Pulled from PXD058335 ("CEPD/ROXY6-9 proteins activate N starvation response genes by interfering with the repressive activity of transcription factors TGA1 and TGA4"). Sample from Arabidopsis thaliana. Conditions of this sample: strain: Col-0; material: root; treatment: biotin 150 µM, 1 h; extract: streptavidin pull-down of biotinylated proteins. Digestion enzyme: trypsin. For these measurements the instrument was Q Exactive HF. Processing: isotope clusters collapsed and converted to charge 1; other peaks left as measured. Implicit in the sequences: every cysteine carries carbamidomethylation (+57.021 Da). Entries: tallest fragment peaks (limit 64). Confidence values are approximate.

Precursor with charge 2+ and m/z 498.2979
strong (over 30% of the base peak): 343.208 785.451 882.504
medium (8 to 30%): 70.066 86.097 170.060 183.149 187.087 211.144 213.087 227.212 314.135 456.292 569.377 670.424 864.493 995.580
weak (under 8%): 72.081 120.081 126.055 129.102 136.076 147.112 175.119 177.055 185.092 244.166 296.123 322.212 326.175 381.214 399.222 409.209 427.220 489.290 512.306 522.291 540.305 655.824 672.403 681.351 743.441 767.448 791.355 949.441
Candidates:
1. LPDTLLPAR, firm, 99%
Modifications: none; Elemental formula: C45H78N12O13; Mass error: +0.1 ppm; Explained intensity: 82%; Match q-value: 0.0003
Fragment matches:
| m/z | ion |
|---|---|
| 70.066 | imm P |
| 86.097 | imm L/I |
| 175.119 | y1 |
| 183.149 | a2 |
| 185.092 | internal PD-CO |
| 211.144 | b2 |
| 213.087 | internal PD |
| 296.123 | internal PDT-H2O |
| 314.135 | internal PDT |
| 326.175 | b3 |
| 343.208 | y3 |
| 399.222 | a4 |
| 409.209 | b4-H2O |
| 427.220 | b4 |
| 456.292 | y4 |
| 489.290 | precursor-H2O 2+ |
| 512.306 | a5 |
| 522.291 | b5-H2O |
| 540.305 | b5 |
| 569.377 | y5 |
| 670.424 | y6 |
| 767.448 | y7-H2O |
| 785.451 | y7 |
| 864.493 | y8-H2O |
| 882.504 | y8 |